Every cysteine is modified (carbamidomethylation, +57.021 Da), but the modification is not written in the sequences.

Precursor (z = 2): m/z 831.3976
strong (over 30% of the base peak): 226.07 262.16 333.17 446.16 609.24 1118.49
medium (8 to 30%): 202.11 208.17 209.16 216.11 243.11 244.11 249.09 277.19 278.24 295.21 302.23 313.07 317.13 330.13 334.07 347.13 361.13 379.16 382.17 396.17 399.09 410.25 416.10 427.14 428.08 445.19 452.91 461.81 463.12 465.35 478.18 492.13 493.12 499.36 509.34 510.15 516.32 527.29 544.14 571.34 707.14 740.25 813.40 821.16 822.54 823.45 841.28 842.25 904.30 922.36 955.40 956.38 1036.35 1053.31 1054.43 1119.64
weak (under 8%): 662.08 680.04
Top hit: KNSDVYNTMYIADK
Conf.: 0.99
Formula: C72H112N18O25S
Theoretical neutral mass: 1660.7767 Da
Intensity explained: 65%
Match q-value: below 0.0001
From protein: 2-oxoglutaramate amidase (mtnU, O31664)
Residues: 88-101
Taxon: Bacillus subtilis
Order not shown by the fragments: K1-N2, D13-K14
Explained peaks: b2-17 at 226.07 | b2 at 243.11 | y2 at 262.16 | a3 at 302.23 | b3-17 at 313.07 | b3 at 330.13 | y3 at 333.17 | b4-18 at 427.14 | b4-17 or y4-18 at 428.08 | b4 at 445.19 | y4 at 446.16 | y8(2+) at 478.18 | b5-17 or b9(2+) at 527.29 | b5 at 544.14 | y5 at 609.24 | b6 at 707.14 | y6 at 740.25 | b7 at 821.16 | p-18(2+) at 822.54 | y7 at 841.28 | y7 isotope at 842.25 | b8-18 at 904.30 | b8 at 922.36 | y8 at 955.40 | y8 isotope at 956.38 | b9-17 at 1036.35 | b9 at 1053.31 | b9 isotope at 1054.43 | y9 at 1118.49 | y9 isotope at 1119.64

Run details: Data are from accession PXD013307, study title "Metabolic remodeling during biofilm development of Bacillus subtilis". Taxonomy: Bacillus subtilis subsp. subtilis NCIB 3610 = ATCC 6051 = DSM 10. Sample conditions: strain: NCIB 3610; material: pellicle biofilm cells; time: 28 h. Digestion protease: trypsin. Note that fragmentation was by HCD. MS2 resolution: low (0.5 m/z tolerance).